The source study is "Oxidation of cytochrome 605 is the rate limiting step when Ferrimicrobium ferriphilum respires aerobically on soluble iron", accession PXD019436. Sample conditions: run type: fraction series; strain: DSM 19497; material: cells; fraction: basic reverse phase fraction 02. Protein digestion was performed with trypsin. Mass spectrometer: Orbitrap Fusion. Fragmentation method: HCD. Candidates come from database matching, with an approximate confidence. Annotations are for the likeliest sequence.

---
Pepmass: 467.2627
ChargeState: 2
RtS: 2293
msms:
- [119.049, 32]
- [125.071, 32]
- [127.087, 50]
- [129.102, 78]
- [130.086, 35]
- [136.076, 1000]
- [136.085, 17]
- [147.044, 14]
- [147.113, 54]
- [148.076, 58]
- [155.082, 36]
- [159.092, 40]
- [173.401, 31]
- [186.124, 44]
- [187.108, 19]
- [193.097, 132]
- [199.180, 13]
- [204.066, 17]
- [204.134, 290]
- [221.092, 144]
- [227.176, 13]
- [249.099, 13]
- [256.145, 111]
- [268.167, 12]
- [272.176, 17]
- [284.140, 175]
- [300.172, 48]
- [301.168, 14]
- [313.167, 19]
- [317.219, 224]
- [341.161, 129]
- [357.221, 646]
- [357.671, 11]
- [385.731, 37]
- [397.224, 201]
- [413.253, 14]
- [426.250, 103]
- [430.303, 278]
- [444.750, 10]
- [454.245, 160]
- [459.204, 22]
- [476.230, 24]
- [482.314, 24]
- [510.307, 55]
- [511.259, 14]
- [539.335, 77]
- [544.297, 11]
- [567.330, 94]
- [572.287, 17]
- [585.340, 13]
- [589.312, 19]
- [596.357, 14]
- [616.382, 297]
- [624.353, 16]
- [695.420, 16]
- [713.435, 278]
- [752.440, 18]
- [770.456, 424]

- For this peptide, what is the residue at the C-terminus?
  It is lysine (K).

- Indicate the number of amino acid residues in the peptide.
  Length: 8 residues.

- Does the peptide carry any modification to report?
  No, there is none to report.

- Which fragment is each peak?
  147.11 [y1], 204.13 [y2], 317.22 [y3], 430.30 [y4], 616.38 [y5], 713.44 [y6], 357.22 [y6^2], 770.46 [y7], 385.73 [y7^2], 221.09 [b2], 129.10 [y1-18], 130.09 [y1-17], 186.12 [y2-18], 187.11 [y2-17], 193.10 [a2], 127.09 [GP-28 internal], 155.08 [GP internal], 199.18 [LI-28 internal], 227.18 [LI internal], 256.15 [PW-28 internal], 272.18 [WL-28 internal], 284.14 [PW internal], 300.17 [WL internal], 341.16 [GPW internal], 397.22 [PWL internal], 413.25 [WLI internal], 454.25 [GPWL internal], 510.31 [PWLI internal], 567.33 [PWLIG internal], 136.08 [imm Y], 159.09 [imm W]

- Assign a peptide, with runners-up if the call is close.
  YGPWLIGK 99%

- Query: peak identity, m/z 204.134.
  At m/z 204.134: y2, corresponding to the last 2 residues (GK), charge 1+.